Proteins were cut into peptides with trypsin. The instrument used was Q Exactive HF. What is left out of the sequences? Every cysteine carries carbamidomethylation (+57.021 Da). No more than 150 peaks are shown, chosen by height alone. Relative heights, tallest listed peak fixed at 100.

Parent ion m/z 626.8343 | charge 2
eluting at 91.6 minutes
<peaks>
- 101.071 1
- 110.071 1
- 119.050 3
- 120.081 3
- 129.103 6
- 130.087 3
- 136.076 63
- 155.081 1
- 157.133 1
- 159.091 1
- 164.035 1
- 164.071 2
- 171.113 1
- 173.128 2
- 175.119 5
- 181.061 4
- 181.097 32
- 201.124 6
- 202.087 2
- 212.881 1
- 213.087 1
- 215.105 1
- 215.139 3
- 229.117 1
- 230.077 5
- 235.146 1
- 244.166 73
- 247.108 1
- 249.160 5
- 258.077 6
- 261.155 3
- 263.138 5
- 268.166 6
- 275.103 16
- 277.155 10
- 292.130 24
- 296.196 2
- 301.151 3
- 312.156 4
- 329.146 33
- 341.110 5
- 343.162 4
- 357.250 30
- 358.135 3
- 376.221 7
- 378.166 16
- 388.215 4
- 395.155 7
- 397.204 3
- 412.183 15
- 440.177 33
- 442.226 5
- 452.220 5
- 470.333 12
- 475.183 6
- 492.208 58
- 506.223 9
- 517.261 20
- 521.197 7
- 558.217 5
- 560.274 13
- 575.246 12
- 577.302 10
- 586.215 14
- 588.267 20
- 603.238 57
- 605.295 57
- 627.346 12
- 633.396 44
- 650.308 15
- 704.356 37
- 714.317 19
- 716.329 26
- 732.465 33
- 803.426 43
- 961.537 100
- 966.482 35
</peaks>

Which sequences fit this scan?
YQNDVYLLPK
Confidence: 99%
Lower-ranked matches: none found

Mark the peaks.
101.071 -> imm(Q); 129.103 -> y1-H2O; 130.087 -> y1-NH3; 136.076 -> imm(Y); 215.105 -> internal DV; 230.077 -> internal ND; 235.146 -> internal VY-CO; 244.166 -> y2; 249.160 -> internal YL-CO; 263.138 -> internal VY; 275.103 -> b2-NH3; 277.155 -> internal YL; 292.130 -> b2; 329.146 -> internal NDV; 357.250 -> y3; 358.135 -> internal QND; 376.221 -> internal VYL; 378.166 -> internal DVY; 470.333 -> y4; 492.208 -> internal NDVY; 521.197 -> b4; 603.238 -> b5-NH3; 633.396 -> y5; 732.465 -> y6; 961.537 -> y8

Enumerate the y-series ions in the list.
y2, y3, y4, y5, y6 and y8.